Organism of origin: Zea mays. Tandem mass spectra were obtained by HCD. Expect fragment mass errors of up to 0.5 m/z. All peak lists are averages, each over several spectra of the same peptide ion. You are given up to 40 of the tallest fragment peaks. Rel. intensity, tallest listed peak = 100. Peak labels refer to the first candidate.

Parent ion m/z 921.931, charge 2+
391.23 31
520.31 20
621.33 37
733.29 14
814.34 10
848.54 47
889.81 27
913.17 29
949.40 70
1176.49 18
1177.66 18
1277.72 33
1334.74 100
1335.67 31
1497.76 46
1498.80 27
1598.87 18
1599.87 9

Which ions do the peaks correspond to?
391.23 is y3 +SER; 520.31 is y4 +E; 621.33 is y5 +T; 848.54 is y7 +VQ; 949.40 is y8 +T; 1176.49 is y10 +QV; 1277.72 is y11 +T; 1334.74 is y12 +G; 1497.76 is y13 +Y; 1598.87 is y14 +T; 913.17 is parent-H2O 2+; 1335.67 is y12 iso1; 1498.80 is y13 iso1; 1599.87 is y14 iso1

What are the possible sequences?
  M(ox)PTYGTQVTVQTESER (prob. 99%)

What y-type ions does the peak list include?
y3, y4, y5, y7, y8, y10, y11, y12, y13 and y14.